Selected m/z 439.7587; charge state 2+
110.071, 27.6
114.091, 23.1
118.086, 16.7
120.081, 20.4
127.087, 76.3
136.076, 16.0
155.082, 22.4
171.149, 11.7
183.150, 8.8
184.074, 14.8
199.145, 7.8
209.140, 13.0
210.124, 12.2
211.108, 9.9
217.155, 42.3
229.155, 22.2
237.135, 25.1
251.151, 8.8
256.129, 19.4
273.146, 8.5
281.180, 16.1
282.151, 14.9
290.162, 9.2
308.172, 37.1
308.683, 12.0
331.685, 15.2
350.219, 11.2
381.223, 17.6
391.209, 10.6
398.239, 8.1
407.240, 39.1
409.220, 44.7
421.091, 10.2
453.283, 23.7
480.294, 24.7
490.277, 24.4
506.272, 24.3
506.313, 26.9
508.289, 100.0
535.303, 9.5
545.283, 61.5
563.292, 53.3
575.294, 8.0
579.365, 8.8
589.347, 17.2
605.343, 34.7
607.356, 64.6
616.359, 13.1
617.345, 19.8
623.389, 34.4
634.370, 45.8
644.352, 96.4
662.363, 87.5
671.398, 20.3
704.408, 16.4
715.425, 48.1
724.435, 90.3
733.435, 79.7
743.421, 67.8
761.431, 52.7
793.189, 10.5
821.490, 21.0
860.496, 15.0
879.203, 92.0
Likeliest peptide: GPTGIHVVV (0.99)
PTMs: none
Formula: C40H67N11O11
Bonds covered: 7 of 8
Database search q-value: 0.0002
Measured neutral mass: 877.503 Da
Interpreted peaks:
110.071, 27.6 "H immonium"
114.091, 23.1 "unknown"
118.086, 16.7 "y(1)"
120.081, 20.4 "unknown"
127.087, 76.3 "a(2)"
136.076, 16.0 "unknown"
155.082, 22.4 "b(2)"
171.149, 11.7 "unknown"
183.150, 8.8 "unknown"
184.074, 14.8 "unknown"
199.145, 7.8 "y(2)-H2O"
209.140, 13.0 "int HV-CO"
210.124, 12.2 "unknown"
211.108, 9.9 "unknown"
217.155, 42.3 "y(2)"
229.155, 22.2 "unknown"
237.135, 25.1 "int HV"
251.151, 8.8 "int IH"
256.129, 19.4 "b(3)"
273.146, 8.5 "b(6)-H2O^2"
281.180, 16.1 "unknown"
282.151, 14.9 "b(6)^2"
290.162, 9.2 "unknown"
308.172, 37.1 "int GIH"
308.683, 12.0 "unknown"
331.685, 15.2 "b(7)^2"
350.219, 11.2 "int IHV"
381.223, 17.6 "b(8)^2"
391.209, 10.6 "unknown"
398.239, 8.1 "unknown"
407.240, 39.1 "int GIHV"
409.220, 44.7 "int TGIH"
421.091, 10.2 "unknown"
453.283, 23.7 "y(4)"
480.294, 24.7 "unknown"
490.277, 24.4 "unknown"
506.272, 24.3 "int PTGIH"
506.313, 26.9 "unknown"
508.289, 100.0 "unknown"
535.303, 9.5 "a(6)"
545.283, 61.5 "b(6)-H2O"
563.292, 53.3 "b(6)"
575.294, 8.0 "unknown"
579.365, 8.8 "unknown"
589.347, 17.2 "unknown"
605.343, 34.7 "int PTGIHV"
607.356, 64.6 "unknown"
616.359, 13.1 "unknown"
617.345, 19.8 "unknown"
623.389, 34.4 "y(6)"
634.370, 45.8 "a(7)"
644.352, 96.4 "b(7)-H2O"
662.363, 87.5 "b(7)"
671.398, 20.3 "unknown"
704.408, 16.4 "unknown"
715.425, 48.1 "unknown"
724.435, 90.3 "y(7)"
733.435, 79.7 "a(8)"
743.421, 67.8 "b(8)-H2O"
761.431, 52.7 "b(8)"
793.189, 10.5 "unknown"
821.490, 21.0 "y(8)"
860.496, 15.0 "unknown"
879.203, 92.0 "unknown"

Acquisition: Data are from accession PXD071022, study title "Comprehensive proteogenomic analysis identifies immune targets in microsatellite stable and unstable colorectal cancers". The analysed material came from Homo sapiens. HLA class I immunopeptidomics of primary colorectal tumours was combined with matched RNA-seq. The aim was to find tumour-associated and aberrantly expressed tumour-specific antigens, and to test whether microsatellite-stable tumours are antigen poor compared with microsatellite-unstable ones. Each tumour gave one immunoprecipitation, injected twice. Conditions of this sample: material: primary tumor tissue (colon); clinical group: colorectal adenocarcinoma; extract: HLA class I peptides (W6/32 immunoprecipitation). Digestion enzyme: none used. Instrument: Orbitrap Ascend.